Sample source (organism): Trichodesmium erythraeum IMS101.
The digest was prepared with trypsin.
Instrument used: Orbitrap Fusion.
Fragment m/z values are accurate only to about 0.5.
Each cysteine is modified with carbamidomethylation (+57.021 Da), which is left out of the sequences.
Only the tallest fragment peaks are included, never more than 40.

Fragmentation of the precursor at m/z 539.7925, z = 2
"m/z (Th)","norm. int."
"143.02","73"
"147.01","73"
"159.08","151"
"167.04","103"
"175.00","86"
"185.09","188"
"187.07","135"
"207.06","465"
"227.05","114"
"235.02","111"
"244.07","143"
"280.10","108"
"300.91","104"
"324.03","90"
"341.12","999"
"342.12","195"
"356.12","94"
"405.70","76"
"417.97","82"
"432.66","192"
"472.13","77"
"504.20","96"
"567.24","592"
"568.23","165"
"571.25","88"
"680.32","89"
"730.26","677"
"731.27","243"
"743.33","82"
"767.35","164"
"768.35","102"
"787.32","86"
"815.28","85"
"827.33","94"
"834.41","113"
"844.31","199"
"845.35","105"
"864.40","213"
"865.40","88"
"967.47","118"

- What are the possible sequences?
  VDPSIPEPPK
Reliability: high, 99%
Other possibilities: -

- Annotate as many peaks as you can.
  341.12 (y3); 567.24 (y5); 864.40 (y8); 432.66 (y8++); 568.23 (y5 isotope); 767.35 (y7); 244.07 (y2); 187.07 (a2); 227.05 (y2-NH3); 768.35 (y7 isotope); 324.03 (y3-NH3); 680.32 (y6); 865.40 (y8 isotope); 147.01 (y1)